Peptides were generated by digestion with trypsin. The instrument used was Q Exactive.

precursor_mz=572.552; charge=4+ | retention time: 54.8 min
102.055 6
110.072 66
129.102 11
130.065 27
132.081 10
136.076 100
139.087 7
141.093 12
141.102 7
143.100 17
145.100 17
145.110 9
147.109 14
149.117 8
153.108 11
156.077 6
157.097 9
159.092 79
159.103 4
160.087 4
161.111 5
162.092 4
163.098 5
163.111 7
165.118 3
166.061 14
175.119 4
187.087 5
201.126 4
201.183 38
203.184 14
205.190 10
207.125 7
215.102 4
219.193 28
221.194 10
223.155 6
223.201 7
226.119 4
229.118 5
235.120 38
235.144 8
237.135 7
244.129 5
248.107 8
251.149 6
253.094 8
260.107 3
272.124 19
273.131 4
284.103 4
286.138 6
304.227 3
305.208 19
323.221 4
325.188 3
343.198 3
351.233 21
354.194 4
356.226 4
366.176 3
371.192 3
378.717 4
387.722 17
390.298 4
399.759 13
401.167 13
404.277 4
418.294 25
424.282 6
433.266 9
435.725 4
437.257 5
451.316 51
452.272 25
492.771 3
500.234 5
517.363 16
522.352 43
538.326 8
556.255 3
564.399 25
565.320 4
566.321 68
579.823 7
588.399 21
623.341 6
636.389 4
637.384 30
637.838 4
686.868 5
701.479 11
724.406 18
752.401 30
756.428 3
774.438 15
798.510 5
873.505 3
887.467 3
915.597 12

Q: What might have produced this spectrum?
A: [+304.2054]-FNWYVDGVEVHN[+0.9840]AK[+304.2054]
Reliability: very strong, 99%

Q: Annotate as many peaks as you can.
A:
136.08 Imm-Y
159.09 Imm-W
566.32 b(2)
110.07 Imm-H
451.32 y(1)
522.35 y(2)
637.38 y(3)
752.40 b(3)
272.12 internal VDG
724.41 a(3)
387.72 y(4)^2
774.44 y(4)
401.17 internal DGVE
129.10 internal GV-28
157.10 internal GV
538.33 a(2)
253.09 internal HN[+0.9840]
579.82 y(8)^2
237.14 internal VH
424.28 a(1)
286.14 internal GVE
102.06 Imm-E
437.26 y(5)^2
229.12 internal VE
686.87 y(10)^2
215.10 internal VD
371.19 internal VDGV
366.18 internal EVH
756.43 y(4)-18
873.51 y(5)
492.77 y(6)-18^2

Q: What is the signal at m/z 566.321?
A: That peak, m/z 566.321, is b(2): the first 2 residues (FN), charge 1+.

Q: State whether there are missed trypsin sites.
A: Missed sites: 0.

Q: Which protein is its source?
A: Immunoglobulin gamma-1 heavy chain (P0DOX5), residues 277 to 290; the same sequence is also encoded elsewhere (other genes: 3).

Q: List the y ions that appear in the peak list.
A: y1, y2, y3, y4, y5, y8 and y10.